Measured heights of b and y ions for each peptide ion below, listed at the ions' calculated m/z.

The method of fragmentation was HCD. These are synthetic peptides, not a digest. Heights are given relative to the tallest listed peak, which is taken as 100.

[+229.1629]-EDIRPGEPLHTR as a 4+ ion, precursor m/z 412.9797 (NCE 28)
175.119: 5 y1;
207.116: 21 y3++;
263.658: 1 y4++;
276.167: 18 y2;
312.185: 17 y5++;
359.213: 3 b1;
372.216: 6 b4++;
392.560: 100 y10+++;
413.226: 92 y3;
449.253: 7 b6++;
453.743: 5 y8++;
474.240: 67 b2;
513.775: 46 b7++;
526.310: 7 y4;
562.301: 8 b8++;
618.843: 8 b9++;
623.362: 3 y5

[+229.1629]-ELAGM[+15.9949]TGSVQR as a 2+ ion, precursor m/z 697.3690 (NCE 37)
175.119: 70 y1;
303.178: 8 y2;
359.213: 100 b1;
402.246: 11 y3;
472.297: 49 b2;
489.278: 3 y4;
543.334: 37 b3;
546.299: 65 y5;
600.355: 24 b4;
647.347: 23 y6;
747.391: 9 b5;
848.439: 3 b6;
851.404: 4 y8;
905.460: 3 b7;
922.441: 5 y9;
992.492: 8 b8;
1035.525: 5 y10;
1091.560: 3 b9;
1219.619: 2 b10

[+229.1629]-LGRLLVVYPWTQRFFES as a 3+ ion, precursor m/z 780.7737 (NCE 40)
106.050: 5 y1;
235.092: 4 y2;
278.692: 48 b3++;
335.234: 15 b4++;
343.254: 13 b1;
391.776: 58 b5++;
400.276: 8 b2;
441.310: 100 b6++;
490.845: 100 b7++;
556.377: 5 b3;
572.376: 89 b8++;
599.288: 6 y9++;
620.903: 28 b9++;
669.461: 3 b4;
685.330: 12 y5;
713.942: 20 b10++;
764.466: 11 b11++;
782.545: 15 b5;
813.389: 16 y6;
828.495: 9 b12++;
881.613: 39 b6;
914.437: 44 y7;
980.682: 36 b7;
999.533: 3 y16++;
1100.516: 37 y8;
1143.745: 21 b8;
1197.569: 86 y9;
1360.632: 17 y10;
1459.700: 9 y11

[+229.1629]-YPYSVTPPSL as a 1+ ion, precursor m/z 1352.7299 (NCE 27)
316.187: 2 y3;
393.234: 14 b1;
413.239: 32 y4;
490.286: 1 b2;
514.287: 4 y5;
653.350: 6 b3;
740.382: 12 b4;
839.450: 36 b5;
940.498: 100 b6;
960.504: 15 y9;
1037.551: 1 b7;
1221.635: 3 b9

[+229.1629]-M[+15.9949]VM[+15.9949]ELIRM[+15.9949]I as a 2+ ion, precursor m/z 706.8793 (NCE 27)
279.137: 27 y2;
377.206: 57 b1;
435.238: 21 y3;
476.274: 31 b2;
567.814: 100 b7++;
641.332: 72 b8++;
752.352: 51 b4;
865.436: 29 b5;
978.520: 51 b6;
1036.553: 34 y8

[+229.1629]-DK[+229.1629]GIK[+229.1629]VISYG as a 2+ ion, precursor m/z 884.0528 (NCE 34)
239.103: 3 y2;
326.135: 3 y3;
345.197: 28 b1;
615.413: 90 b5++;
664.947: 100 b6++;
702.455: 7 b2;
711.958: 52 y9++;
721.489: 86 b7++;
759.477: 10 b3;
765.005: 56 b8++;
846.537: 17 b9++;
872.561: 12 b4;
895.545: 10 y6;
1065.651: 5 y8;
1422.908: 5 y9

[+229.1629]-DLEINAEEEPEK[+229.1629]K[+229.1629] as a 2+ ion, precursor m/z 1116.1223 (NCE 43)
345.197: 100 b1;
376.276: 25 y1;
458.281: 37 b2;
587.324: 90 b3;
609.361: 1 y6++;
673.882: 1 y7++;
700.408: 19 b4;
733.534: 13 y2;
814.451: 21 b5;
862.576: 2 y3;
885.488: 8 b6;
959.629: 27 y4;
1014.531: 6 b7;
1088.672: 2 y5;
1143.573: 3 b8;
1217.714: 2 y6;
1272.616: 2 b9;
1417.794: 2 y8

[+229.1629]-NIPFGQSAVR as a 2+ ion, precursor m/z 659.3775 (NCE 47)
175.119: 38 y1;
274.187: 4 y2;
344.213: 100 b1;
345.224: 13 y3;
432.257: 4 y4;
457.297: 48 b2;
554.350: 2 b3;
617.337: 5 y6;
701.418: 8 b4;
758.440: 5 b5;
764.405: 3 y7;
861.458: 14 y8;
886.498: 2 b6;
974.542: 3 y9